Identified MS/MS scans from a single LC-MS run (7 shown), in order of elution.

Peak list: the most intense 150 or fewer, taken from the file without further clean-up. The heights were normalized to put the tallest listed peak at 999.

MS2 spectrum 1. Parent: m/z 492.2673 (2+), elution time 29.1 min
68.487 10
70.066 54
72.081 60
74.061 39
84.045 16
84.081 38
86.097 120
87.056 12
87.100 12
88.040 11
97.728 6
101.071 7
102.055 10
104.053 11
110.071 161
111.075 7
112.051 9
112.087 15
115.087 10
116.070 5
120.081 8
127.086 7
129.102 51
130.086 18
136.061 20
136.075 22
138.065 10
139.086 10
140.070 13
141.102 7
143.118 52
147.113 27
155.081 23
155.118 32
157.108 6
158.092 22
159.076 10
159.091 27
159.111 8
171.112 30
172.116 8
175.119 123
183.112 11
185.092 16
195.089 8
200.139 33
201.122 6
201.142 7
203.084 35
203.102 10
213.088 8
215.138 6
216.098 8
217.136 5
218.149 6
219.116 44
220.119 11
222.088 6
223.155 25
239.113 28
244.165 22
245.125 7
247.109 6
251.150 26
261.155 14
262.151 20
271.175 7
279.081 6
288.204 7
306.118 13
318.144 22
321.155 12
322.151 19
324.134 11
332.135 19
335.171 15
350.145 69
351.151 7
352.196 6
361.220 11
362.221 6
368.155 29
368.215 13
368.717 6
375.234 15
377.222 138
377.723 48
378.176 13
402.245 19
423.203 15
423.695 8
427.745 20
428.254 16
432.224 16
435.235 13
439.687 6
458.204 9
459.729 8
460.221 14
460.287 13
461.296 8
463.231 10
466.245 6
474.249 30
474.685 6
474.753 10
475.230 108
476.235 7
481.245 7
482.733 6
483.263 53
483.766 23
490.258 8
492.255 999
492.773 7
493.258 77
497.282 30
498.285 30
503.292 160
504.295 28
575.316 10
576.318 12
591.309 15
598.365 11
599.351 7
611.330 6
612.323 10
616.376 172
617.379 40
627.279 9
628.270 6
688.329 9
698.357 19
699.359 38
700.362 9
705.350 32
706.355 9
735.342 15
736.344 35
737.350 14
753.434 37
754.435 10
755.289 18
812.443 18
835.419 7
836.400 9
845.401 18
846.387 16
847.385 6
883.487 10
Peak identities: 175.119 (y1 +R), 288.204 (y2 +L), 402.245 (y3 +N), 503.292 (y4 +T), 616.376 (y5 +L), 753.434 (y6 +H), 377.222 (y6 2+), 427.745 (y7 2+ +T), 368.155 (b3 +ETH), 481.245 (b4 +L), 157.108 (y1-H2O), 158.092 (y1-NH3), 271.175 (y2-NH3), 598.365 (y5-H2O), 599.351 (y5-NH3), 368.215 (y6-H2O 2+), 213.088 (b2-H2O), 350.145 (b3-H2O), 463.231 (b4-H2O), 102.055 (a1), 203.102 (a2), 483.263 (precursor-H2O 2+), 215.138 (int LT), 216.098 (int TN), 223.155 (int HL-CO), 239.113 (int TH), 251.150 (int HL), 352.196 (int THL), 74.061 (immonium T), 84.045 (immonium E-H2O), 86.097 (immonium L/I), 87.056 (immonium N), 110.071 (immonium H), 112.087 (immonium R-NH3), 87.100 (immonium L/I isotope), 111.075 (immonium H isotope), 351.151 (b3-H2O isotope), 368.717 (y6-H2O 2+ isotope), 377.723 (y6 2+ isotope), 483.766 (precursor-H2O 2+ isotope), 504.295 (y4 isotope), 617.379 (y5 isotope), 754.435 (y6 isotope)
Proposed sequence: ETHLTNLR
How sure: secure
Other candidates: none
Mods: none
Monoisotopic mass: 982.5196 Da
Bond coverage: 7 of 7
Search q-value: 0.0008
Taxon: Mus musculus
Neutral mass: 982.520 Da
Probably co-isolated: M[Oxidation]VC[Carbamidomethyl]DVVSR [z=2] - 247.109 (b2), 262.151 (y2), 361.220 (y3), 460.287 (y4), 575.316 (y5), 735.342 (y6)

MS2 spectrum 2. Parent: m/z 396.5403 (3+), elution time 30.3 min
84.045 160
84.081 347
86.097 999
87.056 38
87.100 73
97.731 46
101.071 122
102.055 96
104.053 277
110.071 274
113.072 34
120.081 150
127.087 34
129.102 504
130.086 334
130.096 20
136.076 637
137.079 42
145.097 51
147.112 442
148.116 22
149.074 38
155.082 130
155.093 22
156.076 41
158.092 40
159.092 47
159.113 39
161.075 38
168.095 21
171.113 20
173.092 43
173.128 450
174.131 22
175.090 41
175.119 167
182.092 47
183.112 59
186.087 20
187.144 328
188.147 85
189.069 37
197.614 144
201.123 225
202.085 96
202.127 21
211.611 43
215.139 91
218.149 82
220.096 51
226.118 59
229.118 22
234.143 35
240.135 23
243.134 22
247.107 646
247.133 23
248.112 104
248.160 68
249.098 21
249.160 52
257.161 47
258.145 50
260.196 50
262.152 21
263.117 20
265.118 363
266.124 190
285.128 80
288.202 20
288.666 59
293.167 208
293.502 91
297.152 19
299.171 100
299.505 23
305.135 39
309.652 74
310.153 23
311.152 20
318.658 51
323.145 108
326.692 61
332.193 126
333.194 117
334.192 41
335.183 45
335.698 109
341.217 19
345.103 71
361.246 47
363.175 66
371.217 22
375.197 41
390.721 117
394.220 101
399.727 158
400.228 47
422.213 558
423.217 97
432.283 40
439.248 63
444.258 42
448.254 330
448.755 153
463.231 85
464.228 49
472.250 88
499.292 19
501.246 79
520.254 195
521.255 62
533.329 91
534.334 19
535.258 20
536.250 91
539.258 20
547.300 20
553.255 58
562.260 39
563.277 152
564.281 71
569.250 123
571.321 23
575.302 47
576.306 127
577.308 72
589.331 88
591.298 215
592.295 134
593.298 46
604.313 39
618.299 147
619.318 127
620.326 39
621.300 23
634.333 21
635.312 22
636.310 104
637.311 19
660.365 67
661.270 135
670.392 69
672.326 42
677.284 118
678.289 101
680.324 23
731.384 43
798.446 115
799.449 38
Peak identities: 147.112 (y1 +K), 260.196 (y2 +I), 361.246 (y3 +T), 432.283 (y4 +A), 533.329 (y5 +T), 670.392 (y6 +H), 335.698 (y6 2+), 371.217 (y7 2+ +A), 798.446 (y8 +G), 399.727 (y8 2+), 448.254 (y9 2+ +P), 299.171 (y9 3+), 129.102 (y1-H2O), 130.086 (y1-NH3), 326.692 (y6-H2O 2+), 390.721 (y8-H2O 2+), 439.248 (y9-H2O 2+), 102.055 (a1), 265.118 (a2), 226.118 (int PGA), 266.124 (int GAH), 310.153 (int AHT), 363.175 (int PGAH), 464.228 (int PGAHT), 84.045 (immonium E-H2O), 84.081 (immonium K-NH3), 86.097 (immonium L/I), 110.071 (immonium H), 136.076 (immonium Y), 87.100 (immonium L/I isotope), 137.079 (immonium Y isotope), 148.116 (y1 isotope), 299.505 (y9 3+ isotope), 400.228 (y8 2+ isotope), 448.755 (y9 2+ isotope), 534.334 (y5 isotope), 799.449 (y8 isotope)
Proposed sequence: EYPGAHTATIK
How sure: secure
Other candidates: none
Mods: none
Monoisotopic mass: 1186.5982 Da
Bond coverage: 9 of 10
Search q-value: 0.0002
Taxon: Mus musculus
Neutral mass: 1186.599 Da

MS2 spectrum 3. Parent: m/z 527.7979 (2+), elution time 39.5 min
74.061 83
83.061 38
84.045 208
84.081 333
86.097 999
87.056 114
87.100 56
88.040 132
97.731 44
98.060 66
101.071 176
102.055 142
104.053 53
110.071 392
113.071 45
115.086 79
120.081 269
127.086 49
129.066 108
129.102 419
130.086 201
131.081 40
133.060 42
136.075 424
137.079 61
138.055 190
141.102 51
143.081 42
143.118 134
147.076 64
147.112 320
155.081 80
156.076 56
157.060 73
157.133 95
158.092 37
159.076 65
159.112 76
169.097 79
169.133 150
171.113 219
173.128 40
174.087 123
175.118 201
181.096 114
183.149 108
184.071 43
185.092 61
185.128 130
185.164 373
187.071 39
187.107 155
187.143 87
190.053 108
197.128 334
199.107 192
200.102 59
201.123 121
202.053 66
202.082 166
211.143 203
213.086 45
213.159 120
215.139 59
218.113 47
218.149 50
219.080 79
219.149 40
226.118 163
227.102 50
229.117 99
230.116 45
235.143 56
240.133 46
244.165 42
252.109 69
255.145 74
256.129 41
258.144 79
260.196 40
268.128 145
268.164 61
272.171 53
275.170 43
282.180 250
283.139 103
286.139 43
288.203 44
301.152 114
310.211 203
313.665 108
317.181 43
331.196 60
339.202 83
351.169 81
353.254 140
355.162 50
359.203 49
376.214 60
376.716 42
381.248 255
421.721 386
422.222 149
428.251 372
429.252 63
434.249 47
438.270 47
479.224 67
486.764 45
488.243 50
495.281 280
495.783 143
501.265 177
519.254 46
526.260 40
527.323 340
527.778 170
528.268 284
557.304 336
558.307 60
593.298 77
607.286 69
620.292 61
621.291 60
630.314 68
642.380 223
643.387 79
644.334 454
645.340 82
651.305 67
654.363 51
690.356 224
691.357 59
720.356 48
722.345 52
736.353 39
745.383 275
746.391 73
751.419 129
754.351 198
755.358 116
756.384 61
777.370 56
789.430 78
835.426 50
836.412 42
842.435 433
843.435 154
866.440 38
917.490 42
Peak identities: 175.118 (y1 +R), 272.171 (y2 +P), 359.203 (y3 +S), 557.304 (y5 +PT), 644.334 (y6 +S), 745.383 (y7 +T), 842.435 (y8 +P), 421.721 (y8 2+), 213.159 (b2 +VL), 310.211 (b3 +P), 158.092 (y1-NH3), 255.145 (y2-NH3), 313.665 (y6-H2O 2+), 185.164 (a2), 268.128 (int PTS-H2O), 286.139 (int PTS), 74.061 (immonium T), 86.097 (immonium L/I), 87.100 (immonium L/I isotope), 422.222 (y8 2+ isotope), 558.307 (y5 isotope), 645.340 (y6 isotope), 746.391 (y7 isotope), 843.435 (y8 isotope)
Proposed sequence: VLPTSPTSPR
How sure: secure
Other candidates: none
Mods: none
Monoisotopic mass: 1053.5819 Da
Bond coverage: 7 of 9
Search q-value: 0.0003
Taxon: Mus musculus
Neutral mass: 1053.581 Da

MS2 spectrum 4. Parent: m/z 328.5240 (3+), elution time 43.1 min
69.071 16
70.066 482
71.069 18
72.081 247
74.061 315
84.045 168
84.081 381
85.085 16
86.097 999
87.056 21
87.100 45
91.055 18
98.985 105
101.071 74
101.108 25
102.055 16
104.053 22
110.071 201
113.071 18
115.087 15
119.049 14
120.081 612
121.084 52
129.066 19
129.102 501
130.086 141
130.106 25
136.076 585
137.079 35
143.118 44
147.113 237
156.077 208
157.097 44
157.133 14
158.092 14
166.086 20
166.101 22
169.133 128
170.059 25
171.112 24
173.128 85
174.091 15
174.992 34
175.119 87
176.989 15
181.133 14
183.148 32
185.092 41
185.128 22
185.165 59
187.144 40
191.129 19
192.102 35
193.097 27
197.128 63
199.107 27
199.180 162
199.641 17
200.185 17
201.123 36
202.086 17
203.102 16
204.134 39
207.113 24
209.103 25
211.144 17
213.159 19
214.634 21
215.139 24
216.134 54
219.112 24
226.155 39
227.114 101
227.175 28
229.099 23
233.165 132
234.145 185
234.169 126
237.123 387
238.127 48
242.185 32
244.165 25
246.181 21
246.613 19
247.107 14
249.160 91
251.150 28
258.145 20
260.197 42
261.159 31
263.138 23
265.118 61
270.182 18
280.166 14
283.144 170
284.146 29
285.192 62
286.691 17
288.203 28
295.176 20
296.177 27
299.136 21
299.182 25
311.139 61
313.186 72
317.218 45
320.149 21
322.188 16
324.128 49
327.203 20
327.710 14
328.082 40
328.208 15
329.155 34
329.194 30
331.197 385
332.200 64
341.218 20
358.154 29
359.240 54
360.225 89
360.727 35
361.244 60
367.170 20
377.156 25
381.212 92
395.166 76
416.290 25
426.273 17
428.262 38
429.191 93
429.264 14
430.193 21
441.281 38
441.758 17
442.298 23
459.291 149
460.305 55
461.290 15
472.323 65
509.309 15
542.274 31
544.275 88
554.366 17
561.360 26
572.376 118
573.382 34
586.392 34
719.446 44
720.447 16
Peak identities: 147.113 (y1 +K), 74.061 (y1 2+), 234.145 (y2 +S), 331.197 (y3 +P), 166.101 (y3 2+), 459.291 (y4 +K), 572.376 (y5 +L), 286.691 (y5 2+), 719.446 (y6 +F), 360.225 (y6 2+), 441.758 (y7 2+ +Y), 265.118 (b2 +TY), 129.102 (y1-H2O), 130.086 (y1-NH3), 216.134 (y2-H2O), 313.186 (y3-H2O), 157.097 (y3-H2O 2+), 441.281 (y4-H2O), 554.366 (y5-H2O), 247.107 (b2-H2O), 237.123 (a2), 185.092 (int PS), 226.155 (int KP), 233.165 (int FL-CO), 242.185 (int LK), 261.159 (int FL), 283.144 (int YF-CO), 311.139 (int YF), 426.273 (int LKPS), 70.066 (immonium P), 84.081 (immonium K-NH3), 86.097 (immonium L/I), 101.108 (immonium K), 120.081 (immonium F), 136.076 (immonium Y), 71.069 (immonium P isotope), 85.085 (immonium K-NH3 isotope), 87.100 (immonium L/I isotope), 121.084 (immonium F isotope), 130.106 (y1-H2O isotope), 137.079 (immonium Y isotope), 238.127 (a2 isotope), 284.146 (int YF-CO isotope), 332.200 (y3 isotope), 360.727 (y6 2+ isotope), 573.382 (y5 isotope), 720.447 (y6 isotope)
Proposed sequence: TYFLKPSK
How sure: secure
Other candidates: none
Mods: none
Monoisotopic mass: 982.5488 Da
Bond coverage: 7 of 7
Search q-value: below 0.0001
Taxon: Mus musculus
Neutral mass: 982.550 Da

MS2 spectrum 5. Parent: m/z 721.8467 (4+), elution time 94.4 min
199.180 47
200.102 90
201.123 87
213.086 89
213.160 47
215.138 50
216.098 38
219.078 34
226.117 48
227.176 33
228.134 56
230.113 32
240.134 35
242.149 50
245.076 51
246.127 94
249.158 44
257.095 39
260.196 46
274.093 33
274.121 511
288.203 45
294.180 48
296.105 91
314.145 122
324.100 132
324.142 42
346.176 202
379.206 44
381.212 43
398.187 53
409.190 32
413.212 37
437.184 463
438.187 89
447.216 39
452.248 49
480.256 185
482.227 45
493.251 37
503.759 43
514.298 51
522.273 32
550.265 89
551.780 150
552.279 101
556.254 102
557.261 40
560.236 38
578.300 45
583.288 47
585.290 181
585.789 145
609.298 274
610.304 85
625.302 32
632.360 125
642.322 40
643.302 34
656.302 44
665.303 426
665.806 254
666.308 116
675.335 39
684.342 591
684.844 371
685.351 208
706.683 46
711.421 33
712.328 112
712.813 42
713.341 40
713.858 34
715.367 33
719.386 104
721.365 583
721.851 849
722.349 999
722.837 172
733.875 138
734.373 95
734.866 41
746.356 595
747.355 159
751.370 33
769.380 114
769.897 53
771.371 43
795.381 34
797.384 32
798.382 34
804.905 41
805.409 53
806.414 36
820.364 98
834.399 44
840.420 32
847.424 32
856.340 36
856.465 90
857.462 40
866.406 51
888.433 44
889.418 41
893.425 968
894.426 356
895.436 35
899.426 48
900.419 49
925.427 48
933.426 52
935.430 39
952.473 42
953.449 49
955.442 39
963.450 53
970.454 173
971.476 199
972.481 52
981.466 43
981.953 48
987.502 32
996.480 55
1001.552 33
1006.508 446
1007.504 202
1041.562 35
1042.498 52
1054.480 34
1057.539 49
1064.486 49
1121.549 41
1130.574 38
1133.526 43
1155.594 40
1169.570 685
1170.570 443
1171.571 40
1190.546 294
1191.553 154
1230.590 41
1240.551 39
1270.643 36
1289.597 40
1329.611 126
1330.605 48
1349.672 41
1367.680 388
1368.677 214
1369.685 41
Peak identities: 260.196 (y2 +LK), 632.360 (y6), 719.386 (y7 +S), 971.476 (y9 +DH), 1155.594 (y11 +AL), 578.300 (y11 2+), 1367.680 (y13 +PD), 684.342 (y13 2+), 733.875 (y14 2+ +V), 804.905 (y16 2+ +AA), 381.212 (b4), 452.248 (b5 +A), 583.288 (b6 +M), 712.328 (b7 +E), 1349.672 (y13-H2O), 675.335 (y13-H2O 2+), 866.406 (b9-H2O), 1054.480 (b11-H2O), 684.844 (y13 2+ isotope), 685.351 (y13 2+ 2nd isotope), 734.373 (y14 2+ isotope), 805.409 (y16 2+ isotope), 972.481 (y9 isotope), 1368.677 (y13 isotope), 1369.685 (y13 2nd isotope)
Proposed sequence: SPPVAMETASTGM[Oxidation]AAVPDALDHSPSSTLK
How sure: probable
Other candidates: none
Mods: oxidation on M13
Monoisotopic mass: 2883.3630 Da
Bond coverage: 12 of 28
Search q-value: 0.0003
Taxon: Mus musculus
Neutral mass: 2883.358 Da

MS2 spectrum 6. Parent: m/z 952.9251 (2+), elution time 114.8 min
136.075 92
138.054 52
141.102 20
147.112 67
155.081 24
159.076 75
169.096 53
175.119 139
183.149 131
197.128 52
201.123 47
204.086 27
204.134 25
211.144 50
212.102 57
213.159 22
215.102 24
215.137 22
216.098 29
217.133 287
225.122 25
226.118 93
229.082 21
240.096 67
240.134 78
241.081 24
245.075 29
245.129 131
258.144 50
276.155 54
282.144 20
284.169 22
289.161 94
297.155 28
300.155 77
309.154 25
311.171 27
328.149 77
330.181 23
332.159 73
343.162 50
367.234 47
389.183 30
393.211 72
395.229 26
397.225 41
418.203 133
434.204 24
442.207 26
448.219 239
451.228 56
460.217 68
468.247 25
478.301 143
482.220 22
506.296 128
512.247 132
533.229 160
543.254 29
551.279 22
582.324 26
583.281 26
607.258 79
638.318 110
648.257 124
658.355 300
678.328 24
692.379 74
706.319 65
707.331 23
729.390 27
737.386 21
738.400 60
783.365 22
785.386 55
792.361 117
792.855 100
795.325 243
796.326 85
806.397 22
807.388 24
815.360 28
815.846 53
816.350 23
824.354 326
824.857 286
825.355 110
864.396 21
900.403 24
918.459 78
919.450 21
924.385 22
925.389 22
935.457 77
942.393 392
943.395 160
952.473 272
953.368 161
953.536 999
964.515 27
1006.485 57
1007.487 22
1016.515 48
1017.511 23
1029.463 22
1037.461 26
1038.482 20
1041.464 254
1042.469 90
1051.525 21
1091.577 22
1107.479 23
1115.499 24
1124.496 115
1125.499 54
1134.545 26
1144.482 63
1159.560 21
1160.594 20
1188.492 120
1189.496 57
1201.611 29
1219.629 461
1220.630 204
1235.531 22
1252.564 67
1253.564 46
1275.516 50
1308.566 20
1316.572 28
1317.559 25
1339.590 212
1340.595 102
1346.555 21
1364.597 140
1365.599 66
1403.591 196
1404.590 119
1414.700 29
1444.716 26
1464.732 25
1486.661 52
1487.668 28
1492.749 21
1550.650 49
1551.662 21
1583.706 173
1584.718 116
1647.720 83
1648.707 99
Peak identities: 175.119 (y1 +R), 289.161 (y2 +N), 418.203 (y3 +E), 533.229 (y4 +D), 648.257 (y5 +D), 795.325 (y6 +F), 942.393 (y7 +F), 1041.464 (y8 +V), 1188.492 (y9 +M[Oxidation]), 1403.591 (y11 +SQ), 1550.650 (y12 +F), 1647.720 (y13 +P), 824.354 (y13 2+), 159.076 (b2 +TG), 258.144 (b3 +V), 864.396 (b8), 924.385 (y7-H2O), 1124.496 (y9-CH4SO), 1252.564 (y10-CH4SO), 1339.590 (y11-CH4SO), 1486.661 (y12-CH4SO), 1583.706 (y13-CH4SO), 792.361 (y13-CH4SO 2+), 815.360 (y13-H2O 2+), 815.846 (y13-NH3 2+), 240.134 (b3-H2O), 332.159 (int PFS), 460.217 (int PFSQ), 706.319 (int PFSQM[Oxidation]V), 796.326 (y6 isotope), 816.350 (y13-NH3 2+ isotope), 824.857 (y13 2+ isotope), 825.355 (y13 2+ 2nd isotope), 925.389 (y7-H2O isotope), 943.395 (y7 isotope), 1042.469 (y8 isotope), 1125.499 (y9-CH4SO isotope), 1189.496 (y9 isotope), 1253.564 (y10-CH4SO isotope), 1340.595 (y11-CH4SO isotope), 1404.590 (y11 isotope), 1487.668 (y12-CH4SO isotope), 1551.662 (y12 isotope), 1584.718 (y13-CH4SO isotope)
Proposed sequence: TGVPFSQM[Oxidation]VFFDDENR
How sure: secure
Other candidates: none
Mods: oxidation on M8
Monoisotopic mass: 1903.8411 Da
Bond coverage: 13 of 15
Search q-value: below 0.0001
Taxon: Mus musculus
Neutral mass: 1903.836 Da

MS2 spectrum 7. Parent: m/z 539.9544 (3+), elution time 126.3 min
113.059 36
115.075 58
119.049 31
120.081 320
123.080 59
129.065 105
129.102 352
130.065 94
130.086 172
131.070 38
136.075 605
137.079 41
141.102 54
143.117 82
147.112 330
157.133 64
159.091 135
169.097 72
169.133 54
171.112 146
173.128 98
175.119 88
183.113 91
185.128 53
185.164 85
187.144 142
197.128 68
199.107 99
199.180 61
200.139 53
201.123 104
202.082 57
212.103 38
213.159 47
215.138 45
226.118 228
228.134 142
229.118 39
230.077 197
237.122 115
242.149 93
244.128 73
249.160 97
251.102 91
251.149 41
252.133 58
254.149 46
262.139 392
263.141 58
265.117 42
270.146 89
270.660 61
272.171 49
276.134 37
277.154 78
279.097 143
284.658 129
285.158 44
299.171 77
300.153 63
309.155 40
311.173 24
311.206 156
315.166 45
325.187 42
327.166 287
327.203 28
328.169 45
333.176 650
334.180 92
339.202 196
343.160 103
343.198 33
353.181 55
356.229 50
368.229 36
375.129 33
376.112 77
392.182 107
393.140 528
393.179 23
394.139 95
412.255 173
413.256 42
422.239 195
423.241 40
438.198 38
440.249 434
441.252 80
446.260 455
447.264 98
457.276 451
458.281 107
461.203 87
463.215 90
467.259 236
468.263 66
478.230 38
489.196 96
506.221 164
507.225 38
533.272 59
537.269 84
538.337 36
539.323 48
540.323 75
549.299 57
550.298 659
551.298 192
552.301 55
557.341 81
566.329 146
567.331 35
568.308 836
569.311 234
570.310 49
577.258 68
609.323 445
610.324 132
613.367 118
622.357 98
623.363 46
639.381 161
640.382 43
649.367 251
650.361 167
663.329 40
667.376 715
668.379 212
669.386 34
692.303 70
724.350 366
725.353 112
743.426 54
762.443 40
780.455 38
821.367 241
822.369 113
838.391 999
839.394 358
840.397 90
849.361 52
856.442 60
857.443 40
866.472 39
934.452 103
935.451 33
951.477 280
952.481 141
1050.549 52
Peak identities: 147.112 (y1 +K), 262.139 (y2 +D), 333.176 (y3 +A), 446.260 (y4 +L), 609.323 (y5 +Y), 724.350 (y6 +D), 838.391 (y7 +N), 951.477 (y8 +L), 1050.549 (y9 +V), 199.107 (b2 +TP), 270.146 (b3 +A), 327.166 (b4 +G), 440.249 (b5 +L), 568.308 (b6 +Q), 667.376 (b7 +V), 780.455 (b8 +L), 129.102 (y1-H2O), 130.086 (y1-NH3), 244.128 (y2-H2O), 315.166 (y3-H2O), 821.367 (y7-NH3), 934.452 (y8-NH3), 252.133 (b3-H2O), 309.155 (b4-H2O), 422.239 (b5-H2O), 550.298 (b6-H2O), 649.367 (b7-H2O), 762.443 (b8-H2O), 171.112 (a2), 242.149 (a3), 299.171 (a4), 412.255 (a5), 639.381 (a7), 129.065 (int AG), 141.102 (int PA-CO), 157.133 (int LA-CO), 169.097 (int PA), 185.128 (int LA), 185.164 (int VL-CO), 200.139 (int QV-CO), 202.082 (int ND-CO), 213.159 (int VL), 226.118 (int PAG), 228.134 (int QV), 230.077 (int ND), 249.160 (int YL-CO), 251.102 (int DY-CO), 277.154 (int YL), 279.097 (int DY), 300.153 (int LAD), 327.203 (int VLN), 339.202 (int PAGL), 343.160 (int LND), 392.182 (int DYL), 393.140 (int NDY), 463.215 (int DYLA), 467.259 (int PAGLQ), 506.221 (int LNDY), 566.329 (int PAGLQV), 136.075 (immonium Y), 137.079 (immonium Y isotope), 263.141 (y2 isotope), 328.169 (b4 isotope), 334.180 (y3 isotope), 394.139 (int NDY isotope), 413.256 (a5 isotope), 423.241 (b5-H2O isotope), 441.252 (b5 isotope), 447.264 (y4 isotope), 468.263 (int PAGLQ isotope), 507.225 (int LNDY isotope), 551.298 (b6-H2O isotope), 552.301 (b6-H2O 2nd isotope), 567.331 (int PAGLQV isotope), 569.311 (b6 isotope), 570.310 (b6 2nd isotope), 610.324 (y5 isotope), 640.382 (a7 isotope), 668.379 (b7 isotope), 669.386 (b7 2nd isotope), 725.353 (y6 isotope), 822.369 (y7-NH3 isotope), 839.394 (y7 isotope), 840.397 (y7 2nd isotope), 935.451 (y8-NH3 isotope), 952.481 (y8 isotope)
Proposed sequence: TPAGLQVLNDYLADK
How sure: secure
Other candidates: none
Mods: none
Monoisotopic mass: 1616.8410 Da
Bond coverage: 13 of 14
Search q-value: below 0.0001
Neutral mass: 1616.841 Da

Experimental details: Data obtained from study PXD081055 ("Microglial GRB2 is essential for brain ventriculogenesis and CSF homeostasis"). The material is from Mus musculus. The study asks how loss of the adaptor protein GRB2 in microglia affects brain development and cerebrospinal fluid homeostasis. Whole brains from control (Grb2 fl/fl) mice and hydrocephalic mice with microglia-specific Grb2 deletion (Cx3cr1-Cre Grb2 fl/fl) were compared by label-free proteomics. Experimental condition: material: whole brain; genotype: wild type (Grb2 fl/fl control). Protease for the digest: trypsin. Mass spectrometer: Q Exactive Plus. Fragmentation method: HCD.